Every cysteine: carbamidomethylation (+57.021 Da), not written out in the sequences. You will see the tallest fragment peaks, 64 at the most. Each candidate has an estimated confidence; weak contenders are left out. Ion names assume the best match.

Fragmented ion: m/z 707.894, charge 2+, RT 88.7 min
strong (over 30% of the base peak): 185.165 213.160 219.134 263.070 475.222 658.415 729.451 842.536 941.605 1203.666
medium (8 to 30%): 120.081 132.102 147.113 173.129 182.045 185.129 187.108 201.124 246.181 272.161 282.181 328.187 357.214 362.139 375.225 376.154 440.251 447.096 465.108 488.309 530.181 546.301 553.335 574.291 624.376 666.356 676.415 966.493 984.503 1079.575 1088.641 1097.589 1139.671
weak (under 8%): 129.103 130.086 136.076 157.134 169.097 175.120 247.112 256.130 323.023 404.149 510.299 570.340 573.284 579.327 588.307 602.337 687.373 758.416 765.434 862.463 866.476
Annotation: 132.10 is y1 +L, 219.13 is y2 +S, 185.13 is b2 +LA, 272.16 is b3 +S, 440.25 is b5 +PA, 553.34 is b6 +L, 624.38 is b7 +A, 984.50 is b11, 1097.59 is b12 +L, 201.12 is y2-H2O, 966.49 is b11-H2O, 1079.58 is b12-H2O, 157.13 is a2, 256.13 is int(ASP), 282.18 is int(PAL)
Candidate: LASPALAN(deam)GTSLVSL
Estimated confidence: very likely, 95%
PTMs: deamidation on N8
Molecular formula: C62H107N15O22
Calculated mass: 1413.7715 Da
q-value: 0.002
Protein: S-adenosylmethionine synthase (WBGene00092819, A0A2A6BEC4)
Residues: 391-405
Precursor neutral mass: 1413.773 Da
Residues the ladder does not order: L1-A2, P4-A5, N8-S11

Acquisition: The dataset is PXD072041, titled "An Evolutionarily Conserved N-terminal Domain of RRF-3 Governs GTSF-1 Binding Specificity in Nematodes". Species in the dataset: Caenorhabditis briggsae and Pristionchus pacificus. Protease for the digest: trypsin. Instrument: Q Exactive Plus (fragmentation by HCD).